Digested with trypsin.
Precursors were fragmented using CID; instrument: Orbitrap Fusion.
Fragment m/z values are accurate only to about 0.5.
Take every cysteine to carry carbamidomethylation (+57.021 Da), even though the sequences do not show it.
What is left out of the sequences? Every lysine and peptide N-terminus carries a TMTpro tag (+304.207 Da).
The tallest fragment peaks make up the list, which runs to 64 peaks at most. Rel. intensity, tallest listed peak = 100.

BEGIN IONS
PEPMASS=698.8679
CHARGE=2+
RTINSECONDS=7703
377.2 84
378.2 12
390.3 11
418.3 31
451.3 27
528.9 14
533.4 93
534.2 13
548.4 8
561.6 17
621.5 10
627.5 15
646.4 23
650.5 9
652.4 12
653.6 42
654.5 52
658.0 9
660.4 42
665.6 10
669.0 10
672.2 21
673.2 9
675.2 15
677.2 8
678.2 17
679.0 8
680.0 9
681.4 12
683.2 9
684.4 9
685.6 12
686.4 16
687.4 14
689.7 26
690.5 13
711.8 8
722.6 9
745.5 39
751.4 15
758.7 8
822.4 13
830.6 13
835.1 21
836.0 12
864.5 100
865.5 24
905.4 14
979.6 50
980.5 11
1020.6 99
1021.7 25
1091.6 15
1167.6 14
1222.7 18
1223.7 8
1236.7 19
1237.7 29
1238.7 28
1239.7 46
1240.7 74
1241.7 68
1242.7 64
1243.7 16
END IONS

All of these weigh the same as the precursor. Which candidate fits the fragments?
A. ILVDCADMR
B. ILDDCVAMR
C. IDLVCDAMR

Answer: C
b and y ions with a match: 7 for A, 8 for B and 13 for C.

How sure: 0.99
Labelled peaks: 377.2 y3, 652.4 y5, 751.4 y6, 864.5 y7, 979.6 y8, 418.3 b1, 533.4 b2, 646.4 b3, 745.5 b4, 1020.6 b6, 1091.6 b7, 1222.7 b8, 390.3 a1, 378.2 y3 isotope, 534.2 b2 isotope, 865.5 y7 isotope, 980.5 y8 isotope, 1021.7 b6 isotope, 1223.7 b8 isotope